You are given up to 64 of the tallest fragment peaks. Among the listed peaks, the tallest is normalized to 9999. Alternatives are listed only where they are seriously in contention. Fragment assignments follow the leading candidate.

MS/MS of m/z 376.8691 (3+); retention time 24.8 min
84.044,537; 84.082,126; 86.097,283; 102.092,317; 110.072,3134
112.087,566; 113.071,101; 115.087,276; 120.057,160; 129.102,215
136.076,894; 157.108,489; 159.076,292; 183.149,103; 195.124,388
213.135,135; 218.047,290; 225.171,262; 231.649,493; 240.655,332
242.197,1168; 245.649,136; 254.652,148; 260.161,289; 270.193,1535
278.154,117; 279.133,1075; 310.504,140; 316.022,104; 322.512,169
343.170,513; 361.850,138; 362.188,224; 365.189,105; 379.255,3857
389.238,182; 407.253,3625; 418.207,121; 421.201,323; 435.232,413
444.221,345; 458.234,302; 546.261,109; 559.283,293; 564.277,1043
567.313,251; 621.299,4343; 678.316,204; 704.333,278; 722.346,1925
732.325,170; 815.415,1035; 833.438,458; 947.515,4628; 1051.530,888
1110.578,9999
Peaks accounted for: Imm-E-H2O (84.04), Imm-L/I (86.10), Imm-H (110.07), Imm-R-NH3 (112.09), Imm-Y (136.08), int. TG (159.08), b3-H2O^2 (195.12), a2 (242.20), b4-H2O^2 (245.65), b4^2 (254.65), b2 (270.19), y2 (279.13), int. GER (343.17), a3 (379.26), b3-H2O (389.24), b3 (407.25), y3-NH3 (418.21), y7-H2O^2 (421.20), y3 (435.23), int. TGER (444.22), y4-H2O (546.26), y4 (564.28), y5 (621.30), y6-H2O (704.33), y6 (722.35), b7-NH3 (833.44), b8 (947.52)
Match: RIHTGERPY
Confidence in the match: 65%
Also possible: RLHTGERPY, probability 30%
I/L variants: identical fragment masses.

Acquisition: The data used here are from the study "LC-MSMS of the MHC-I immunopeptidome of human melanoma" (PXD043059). Sample organism: Homo sapiens. The sample: extract: MHC class I immunoprecipitated peptides. Protease digestion: not performed. The mass spectrometer used for acquisition was orbitrap.